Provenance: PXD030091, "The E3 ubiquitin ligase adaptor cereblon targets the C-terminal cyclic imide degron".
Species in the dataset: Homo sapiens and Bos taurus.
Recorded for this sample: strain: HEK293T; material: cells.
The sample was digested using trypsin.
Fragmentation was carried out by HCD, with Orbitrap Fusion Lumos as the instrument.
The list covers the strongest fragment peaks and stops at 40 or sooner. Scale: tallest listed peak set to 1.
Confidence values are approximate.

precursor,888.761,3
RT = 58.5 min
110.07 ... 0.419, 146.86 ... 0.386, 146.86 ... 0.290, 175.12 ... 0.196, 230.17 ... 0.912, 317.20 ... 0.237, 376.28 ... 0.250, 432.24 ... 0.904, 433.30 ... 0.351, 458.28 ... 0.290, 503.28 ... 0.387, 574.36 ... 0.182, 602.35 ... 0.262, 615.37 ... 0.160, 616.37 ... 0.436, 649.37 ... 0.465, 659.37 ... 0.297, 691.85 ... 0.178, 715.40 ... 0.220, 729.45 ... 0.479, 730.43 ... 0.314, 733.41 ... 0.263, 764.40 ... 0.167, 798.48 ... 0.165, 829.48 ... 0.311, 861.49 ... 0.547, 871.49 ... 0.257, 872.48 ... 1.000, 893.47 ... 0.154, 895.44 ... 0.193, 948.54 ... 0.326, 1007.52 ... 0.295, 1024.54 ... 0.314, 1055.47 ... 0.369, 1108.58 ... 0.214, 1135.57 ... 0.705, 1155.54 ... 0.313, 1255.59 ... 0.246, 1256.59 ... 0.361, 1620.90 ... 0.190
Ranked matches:
1. [+229.1629]-SWVGFSGGQHHTVC[+57.0215]MDSEGK[+229.1629]	99%
Chemical formula: C109[13C]8H176N30[15N]2O35S2; Explained intensity: 45%; Bonds covered: 14 of 19; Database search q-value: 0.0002
Peaks accounted for:
110.07 ... 0.419 immonium H, 146.86 ... 0.386 unassigned, 146.86 ... 0.290 unassigned, 175.12 ... 0.196 unassigned, 230.17 ... 0.912 intact tag, 317.20 ... 0.237 b1+, 376.28 ... 0.250 y1+, 432.24 ... 0.904 unassigned, 433.30 ... 0.351 y2+, 458.28 ... 0.290 unassigned, 503.28 ... 0.387 b2+, 574.36 ... 0.182 a3+, 602.35 ... 0.262 b3+, 615.37 ... 0.160 unassigned, 616.37 ... 0.436 unassigned, 649.37 ... 0.465 y4+, 659.37 ... 0.297 b4+, 691.85 ... 0.178 unassigned, 715.40 ... 0.220 unassigned, 729.45 ... 0.479 unassigned, 730.43 ... 0.314 unassigned, 733.41 ... 0.263 unassigned, 764.40 ... 0.167 y5+, 798.48 ... 0.165 unassigned, 829.48 ... 0.311 unassigned, 861.49 ... 0.547 unassigned, 871.49 ... 0.257 unassigned, 872.48 ... 1.000 unassigned, 893.47 ... 0.154 b6+, 895.44 ... 0.193 y6+, 948.54 ... 0.326 unassigned, 1007.52 ... 0.295 b8+, 1024.54 ... 0.314 unassigned, 1055.47 ... 0.369 y7+, 1108.58 ... 0.214 unassigned, 1135.57 ... 0.705 b9+, 1155.54 ... 0.313 unassigned, 1255.59 ... 0.246 y9+, 1256.59 ... 0.361 y9+ isotope, 1620.90 ... 0.190 unassigned